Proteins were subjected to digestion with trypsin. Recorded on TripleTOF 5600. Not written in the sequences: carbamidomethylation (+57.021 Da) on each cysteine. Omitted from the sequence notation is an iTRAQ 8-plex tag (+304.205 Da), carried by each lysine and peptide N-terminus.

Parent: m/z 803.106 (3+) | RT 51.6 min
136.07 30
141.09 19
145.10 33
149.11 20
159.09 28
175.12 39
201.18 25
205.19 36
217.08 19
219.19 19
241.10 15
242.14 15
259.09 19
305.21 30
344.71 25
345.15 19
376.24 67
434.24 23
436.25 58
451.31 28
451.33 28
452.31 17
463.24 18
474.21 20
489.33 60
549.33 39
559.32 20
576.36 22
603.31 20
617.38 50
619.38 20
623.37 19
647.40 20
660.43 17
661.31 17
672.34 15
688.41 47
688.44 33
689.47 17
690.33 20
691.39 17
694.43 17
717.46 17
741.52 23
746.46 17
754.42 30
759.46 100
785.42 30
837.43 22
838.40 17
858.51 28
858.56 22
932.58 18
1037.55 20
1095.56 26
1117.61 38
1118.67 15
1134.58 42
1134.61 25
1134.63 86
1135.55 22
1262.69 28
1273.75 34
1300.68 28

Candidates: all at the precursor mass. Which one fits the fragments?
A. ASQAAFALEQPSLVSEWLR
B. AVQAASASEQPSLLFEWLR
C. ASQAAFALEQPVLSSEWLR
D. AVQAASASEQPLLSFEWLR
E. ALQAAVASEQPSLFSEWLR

Selected: E, ALQAAVASEQPSLFSEWLR. Matched b and y ions: 3 for A, 2 for B, 3 for C, 3 for D and 9 for E.

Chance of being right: 99%
What each peak is:
m/z 175.12: y1
m/z 603.31: y4
m/z 837.43: y6
m/z 1037.55: y8
m/z 1134.61: y9
m/z 376.24: b1
m/z 489.33: b2
m/z 617.38: b3
m/z 688.44: b4
m/z 759.46: b5
m/z 672.34: y5-H2O
m/z 660.43: a4
m/z 661.31: int(PSLFSE)
m/z 159.09: imm(W)
m/z 305.21: cleaved tag